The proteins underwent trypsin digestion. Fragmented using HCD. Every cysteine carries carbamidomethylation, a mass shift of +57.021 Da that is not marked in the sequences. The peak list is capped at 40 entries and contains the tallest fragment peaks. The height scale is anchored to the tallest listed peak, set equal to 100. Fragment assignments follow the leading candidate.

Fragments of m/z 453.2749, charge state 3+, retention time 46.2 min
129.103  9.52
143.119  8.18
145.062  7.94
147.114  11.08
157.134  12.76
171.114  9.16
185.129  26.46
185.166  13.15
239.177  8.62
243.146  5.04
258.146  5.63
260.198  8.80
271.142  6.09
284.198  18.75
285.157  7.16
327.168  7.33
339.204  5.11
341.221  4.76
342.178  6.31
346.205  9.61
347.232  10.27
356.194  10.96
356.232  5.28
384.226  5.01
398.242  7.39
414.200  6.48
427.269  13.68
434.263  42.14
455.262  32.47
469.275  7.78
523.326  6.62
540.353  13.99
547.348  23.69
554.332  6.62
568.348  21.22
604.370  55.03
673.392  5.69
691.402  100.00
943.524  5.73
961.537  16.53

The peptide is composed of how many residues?
The peptide is 15 residues long.

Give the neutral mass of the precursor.
1356.803 Da, from (m/z − 1.00728) × 3.

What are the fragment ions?
y1-H2O 129.10, int. AV-CO 143.12, int. SG 145.06, y1 147.11, a2 157.13, int. AV 171.11, b2 185.13, int. SGL 258.15, y2 260.20, int. GGGV 271.14, b3 284.20, int. IGGG 285.16, int. AVIG 341.22, y7++ 346.21, y3 347.23, y4 434.26, a7 540.35, y5 547.35, b7 568.35, y6 604.37, y7-H2O 673.39, y7 691.40, y11-H2O 943.52, y11 961.54

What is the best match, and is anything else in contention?
IAVIGGGVSGLSSIK
Probability: 0.99